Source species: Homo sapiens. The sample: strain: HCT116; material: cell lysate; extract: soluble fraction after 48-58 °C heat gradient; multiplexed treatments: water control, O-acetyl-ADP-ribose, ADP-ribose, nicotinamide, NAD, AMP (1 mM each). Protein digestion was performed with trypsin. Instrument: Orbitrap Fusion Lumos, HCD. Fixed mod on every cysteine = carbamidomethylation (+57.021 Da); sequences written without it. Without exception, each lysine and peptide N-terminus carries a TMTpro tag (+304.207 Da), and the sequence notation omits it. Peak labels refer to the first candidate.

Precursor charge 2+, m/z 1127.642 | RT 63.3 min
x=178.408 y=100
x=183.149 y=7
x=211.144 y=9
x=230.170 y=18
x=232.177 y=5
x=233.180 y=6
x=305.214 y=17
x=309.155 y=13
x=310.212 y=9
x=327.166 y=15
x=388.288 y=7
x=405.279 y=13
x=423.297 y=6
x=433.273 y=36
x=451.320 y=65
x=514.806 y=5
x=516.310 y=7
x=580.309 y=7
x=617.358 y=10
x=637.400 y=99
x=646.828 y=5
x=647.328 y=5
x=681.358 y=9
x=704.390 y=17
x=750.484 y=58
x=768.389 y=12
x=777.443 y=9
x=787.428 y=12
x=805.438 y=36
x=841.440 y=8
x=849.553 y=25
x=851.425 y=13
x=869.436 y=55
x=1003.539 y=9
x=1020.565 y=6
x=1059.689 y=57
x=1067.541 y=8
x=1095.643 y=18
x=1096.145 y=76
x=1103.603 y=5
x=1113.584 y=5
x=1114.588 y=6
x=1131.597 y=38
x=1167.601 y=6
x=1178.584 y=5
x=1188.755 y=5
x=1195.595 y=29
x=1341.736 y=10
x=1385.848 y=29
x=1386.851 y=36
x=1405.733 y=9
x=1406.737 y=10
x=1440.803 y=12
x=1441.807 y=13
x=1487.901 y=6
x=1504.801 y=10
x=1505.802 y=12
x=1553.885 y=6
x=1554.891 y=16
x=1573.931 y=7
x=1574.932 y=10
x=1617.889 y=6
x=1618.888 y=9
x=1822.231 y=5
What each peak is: 451.320 [y1] | 637.400 [y2] | 750.484 [y3] | 849.553 [y4] | 1059.689 [y6] | 1385.848 [y9] | 1573.931 [y11] | 433.273 [b1] | 580.309 [b2] | 681.358 [b3] | 768.389 [b4] | 869.436 [b5] | 1067.541 [b7] | 1195.595 [b8] | 1405.733 [b10] | 1504.801 [b11] | 1617.889 [b12] | 516.310 [b2-CH4SO] | 617.358 [b3-CH4SO] | 704.390 [b4-CH4SO] | 805.438 [b5-CH4SO] | 851.425 [b5-H2O] | 1003.539 [b7-CH4SO] | 1131.597 [b8-CH4SO] | 1341.736 [b10-CH4SO] | 1440.803 [b11-CH4SO] | 1553.885 [b12-CH4SO] | 405.279 [a1] | 841.440 [a5] | 1167.601 [a8] | 1095.643 [parent-CH4SO²⁺] | 183.149 [internal PI-CO] | 211.144 [internal PI] | 309.155 [internal PTQ-H2O] | 310.212 [internal PIV] | 327.166 [internal PTQ] | 423.297 [internal PIVI] | 305.214 [whole tag] | 1386.851 [y9+i] | 1406.737 [b10+i] | 1441.807 [b11-CH4SO+i] | 1505.802 [b11+i] | 1574.932 [y11+i] | 1618.888 [b12+i]
Top candidate: QM(+15.99)TSTPTQPIVIWK (99%)
PTMs: oxidation on M2; Matched intensity: 74%; Backbone bonds with an ion: 11 of 13; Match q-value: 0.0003; Source protein: Lipolysis-stimulated lipoprotein receptor (LSR, Q86X29); Taxon: Homo sapiens; Measured neutral mass: 2253.269 Da; Specificity: one end was not made by the enzyme